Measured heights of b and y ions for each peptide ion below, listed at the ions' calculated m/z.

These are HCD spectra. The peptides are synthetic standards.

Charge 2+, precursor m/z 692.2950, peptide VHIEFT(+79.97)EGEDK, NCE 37
mz[147.1128] = 0.090 (y1),
mz[237.1346] = 1.000 (b2),
mz[262.1397] = 0.200 (y2),
mz[350.2187] = 0.220 (b3),
mz[391.1823] = 0.030 (y3),
mz[448.2038] = 0.210 (y4),
mz[479.2613] = 0.050 (b4),
mz[577.2464] = 0.130 (y5),
mz[626.3297] = 0.020 (b5),
mz[642.7608] = 0.030 (y10++),
mz[807.3437] = 0.240 (b6),
mz[905.3288] = 0.010 (y7),
mz[936.3863] = 0.290 (b7),
mz[1147.4554] = 0.030 (y9)

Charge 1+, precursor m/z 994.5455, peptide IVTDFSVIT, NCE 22
mz[213.1598] = 0.020 (b2),
mz[233.1496] = 0.010 (y2),
mz[314.2074] = 0.020 (b3),
mz[419.2500] = 0.020 (y4),
mz[429.2344] = 0.080 (b4),
mz[566.3184] = 0.030 (y5),
mz[576.3028] = 0.260 (b5),
mz[663.3348] = 0.550 (b6),
mz[681.3454] = 0.020 (y6),
mz[762.4033] = 1.000 (b7),
mz[782.3931] = 0.060 (y7),
mz[875.4873] = 0.780 (b8)

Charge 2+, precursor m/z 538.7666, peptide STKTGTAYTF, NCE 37
mz[166.0863] = 1.000 (y1),
mz[189.0870] = 0.080 (b2),
mz[267.1339] = 0.680 (y2),
mz[317.1819] = 0.040 (b3),
mz[418.2296] = 0.080 (b4),
mz[430.1973] = 0.020 (y3),
mz[456.2271] = 0.020 (b9++),
mz[475.2511] = 0.030 (b5),
mz[576.2988] = 0.070 (b6),
mz[647.3359] = 0.260 (b7),
mz[810.3992] = 0.080 (b8),
mz[888.4462] = 0.040 (y8),
mz[911.4469] = 0.010 (b9)

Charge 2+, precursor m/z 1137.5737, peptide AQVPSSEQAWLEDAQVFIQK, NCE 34
mz[147.1128] = 0.060 (y1),
mz[200.1030] = 1.000 (b2),
mz[275.1714] = 0.180 (y2),
mz[299.1714] = 0.160 (b3),
mz[388.2554] = 0.170 (y3),
mz[535.3239] = 0.440 (y4),
mz[634.3923] = 0.170 (y5),
mz[699.3308] = 0.070 (b7),
mz[762.4509] = 0.070 (y6),
mz[833.4880] = 0.190 (y7),
mz[898.4265] = 0.060 (b9),
mz[948.5149] = 0.180 (y8),
mz[988.4916] = 0.100 (y17++),
mz[1077.5575] = 0.270 (y9),
mz[1084.5059] = 0.020 (b10),
mz[1190.6416] = 0.310 (y10),
mz[1376.7208] = 0.280 (y11),
mz[1441.6594] = 0.060 (b13),
mz[1447.7579] = 0.150 (y12),
mz[1575.8165] = 0.040 (y13),
mz[1975.9760] = 0.050 (y17)

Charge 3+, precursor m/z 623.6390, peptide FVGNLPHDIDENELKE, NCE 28
mz[148.0604] = 0.020 (y1),
mz[247.1441] = 0.220 (b2),
mz[276.1554] = 0.130 (y2),
mz[304.1656] = 0.020 (b3),
mz[389.2395] = 0.050 (y3),
mz[621.2858] = 0.040 (y10++),
mz[632.3250] = 0.010 (y5),
mz[669.8123] = 0.300 (y11++),
mz[726.3542] = 0.050 (y12++),
mz[740.8388] = 0.010 (b13++),
mz[761.3676] = 0.030 (y6),
mz[783.3757] = 0.020 (y13++),
mz[811.8865] = 1.000 (y14++),
mz[861.4283] = 0.160 (b15++),
mz[876.3945] = 0.030 (y7),
mz[989.4786] = 0.020 (y8),
mz[1104.5055] = 0.030 (y9),
mz[1241.5645] = 0.020 (y10),
mz[1338.6172] = 0.050 (y11)

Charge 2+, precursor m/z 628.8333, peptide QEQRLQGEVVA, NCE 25
mz[189.1234] = 0.230 (y2),
mz[258.1085] = 0.030 (b2),
mz[288.1918] = 0.040 (y3),
mz[392.2090] = 0.020 (b6++),
mz[474.2558] = 0.020 (y5),
mz[485.2411] = 0.600 (b8++),
mz[534.7753] = 1.000 (b9++),
mz[542.2681] = 0.020 (b4),
mz[584.3094] = 0.280 (b10++),
mz[602.3144] = 0.010 (y6),
mz[655.3522] = 0.040 (b5),
mz[783.4108] = 0.120 (b6),
mz[840.4323] = 0.020 (b7),
mz[871.4996] = 0.010 (y8),
mz[969.4749] = 0.220 (b8),
mz[999.5582] = 0.030 (y9),
mz[1068.5432] = 0.370 (b9)

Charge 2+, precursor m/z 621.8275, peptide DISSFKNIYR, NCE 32
mz[175.1190] = 0.140 (y1),
mz[229.1183] = 0.340 (b2),
mz[316.1503] = 0.090 (b3),
mz[338.1823] = 0.110 (y2),
mz[347.2057] = 0.050 (y5++),
mz[403.1823] = 0.020 (b4),
mz[420.7400] = 0.090 (y6++),
mz[451.2664] = 0.100 (y3),
mz[464.2560] = 0.180 (y7++),
mz[507.7720] = 0.840 (y8++),
mz[564.3140] = 0.180 (y9++),
mz[565.3093] = 0.470 (y4),
mz[693.4042] = 0.470 (y5),
mz[792.3887] = 0.020 (b7),
mz[840.4727] = 0.350 (y6),
mz[905.4727] = 0.030 (b8),
mz[927.5047] = 0.400 (y7),
mz[1014.5367] = 1.000 (y8),
mz[1068.5360] = 0.010 (b9)

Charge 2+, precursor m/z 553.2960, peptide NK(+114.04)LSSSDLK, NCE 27
mz[147.1128] = 0.260 (y1),
mz[260.1969] = 0.350 (y2),
mz[357.1881] = 0.490 (b2),
mz[375.2238] = 0.070 (y3),
mz[470.2722] = 0.260 (b3),
mz[496.2746] = 0.570 (y8++),
mz[549.2878] = 0.130 (y5),
mz[636.3199] = 0.790 (y6),
mz[749.4039] = 1.000 (y7),
mz[846.3952] = 0.200 (b7)